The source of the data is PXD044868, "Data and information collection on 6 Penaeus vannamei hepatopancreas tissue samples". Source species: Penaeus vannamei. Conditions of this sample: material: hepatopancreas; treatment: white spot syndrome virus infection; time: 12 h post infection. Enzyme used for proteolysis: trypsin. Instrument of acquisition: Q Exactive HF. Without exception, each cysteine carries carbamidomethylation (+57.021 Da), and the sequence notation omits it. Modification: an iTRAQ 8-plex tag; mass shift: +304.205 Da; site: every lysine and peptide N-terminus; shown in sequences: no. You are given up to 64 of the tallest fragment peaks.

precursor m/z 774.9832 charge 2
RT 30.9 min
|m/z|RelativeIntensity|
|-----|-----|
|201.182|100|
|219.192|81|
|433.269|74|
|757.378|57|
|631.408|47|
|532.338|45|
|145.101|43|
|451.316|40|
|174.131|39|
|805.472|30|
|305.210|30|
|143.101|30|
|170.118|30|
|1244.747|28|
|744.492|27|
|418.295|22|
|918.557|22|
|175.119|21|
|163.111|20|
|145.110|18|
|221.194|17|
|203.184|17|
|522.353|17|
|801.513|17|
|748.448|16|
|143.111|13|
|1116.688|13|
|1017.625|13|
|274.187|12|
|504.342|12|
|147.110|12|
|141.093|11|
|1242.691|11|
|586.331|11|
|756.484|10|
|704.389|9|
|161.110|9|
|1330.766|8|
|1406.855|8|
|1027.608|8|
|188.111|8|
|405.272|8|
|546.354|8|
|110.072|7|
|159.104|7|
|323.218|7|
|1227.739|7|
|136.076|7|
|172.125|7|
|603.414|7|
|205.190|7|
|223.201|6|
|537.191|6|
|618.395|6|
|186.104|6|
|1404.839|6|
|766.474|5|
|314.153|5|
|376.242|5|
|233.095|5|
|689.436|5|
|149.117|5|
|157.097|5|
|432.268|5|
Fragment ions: 305.210: whole tag | 405.272: a1 | 433.269: b1 | 451.316: y1 | 504.342: a2 | 522.353: y2 | 532.338: b2 | 603.414: a3 | 631.408: b3 | 744.492: b4 | 748.448: y4 | 766.474: p-17^2 | 801.513: b5 | 805.472: y5 | 918.557: y6 | 1017.625: y7 | 1027.608: b7 | 1116.688: y8
Match: QVVLGPEAK [99%]
Formula: C56[13C]14H121N17[15N]2O19 | Matched intensity: 36% | Bond coverage: 7 of 8 | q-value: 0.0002 | From protein: Nucleoplasmin isoform 1-like protein (C7M84_008446, A0A423T9I4)